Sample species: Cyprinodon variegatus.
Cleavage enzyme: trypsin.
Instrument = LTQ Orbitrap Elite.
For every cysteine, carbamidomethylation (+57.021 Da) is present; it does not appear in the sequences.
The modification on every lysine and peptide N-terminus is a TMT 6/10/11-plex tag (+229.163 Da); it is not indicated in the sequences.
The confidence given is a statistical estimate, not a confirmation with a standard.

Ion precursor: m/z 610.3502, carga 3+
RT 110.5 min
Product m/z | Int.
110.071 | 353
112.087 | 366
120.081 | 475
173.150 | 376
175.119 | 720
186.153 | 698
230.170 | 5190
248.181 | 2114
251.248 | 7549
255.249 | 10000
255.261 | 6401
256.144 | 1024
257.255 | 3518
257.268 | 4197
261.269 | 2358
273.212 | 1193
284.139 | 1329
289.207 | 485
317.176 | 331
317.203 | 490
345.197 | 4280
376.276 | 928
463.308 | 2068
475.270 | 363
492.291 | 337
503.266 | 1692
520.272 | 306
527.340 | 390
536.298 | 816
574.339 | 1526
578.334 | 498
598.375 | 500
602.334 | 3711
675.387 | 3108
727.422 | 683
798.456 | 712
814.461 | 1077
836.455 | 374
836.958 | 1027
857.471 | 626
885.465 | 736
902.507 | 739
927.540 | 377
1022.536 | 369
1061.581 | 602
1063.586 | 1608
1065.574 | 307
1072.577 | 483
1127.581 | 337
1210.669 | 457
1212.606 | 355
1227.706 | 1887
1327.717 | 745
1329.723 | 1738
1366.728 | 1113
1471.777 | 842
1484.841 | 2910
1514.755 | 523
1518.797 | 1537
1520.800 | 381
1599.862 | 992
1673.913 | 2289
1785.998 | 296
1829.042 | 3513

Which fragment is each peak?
{"376.276": "y1", "463.308": "y2", "578.334": "y3", "675.387": "y4", "1484.841": "y11", "345.197": "b1", "503.266": "b3", "1366.728": "b10", "814.461": "y5-NH3", "317.203": "a1", "475.270": "a3", "1829.042": "prec", "112.087": "imm. R-NH3", "230.170": "whole tag"}

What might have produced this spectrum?
DGTLPWVRPDSK [confident]

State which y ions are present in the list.
y1, y2, y3, y4 and y11.

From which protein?
S-adenosylmethionine synthase (A0A3Q2CIG5), residues 171 to 182.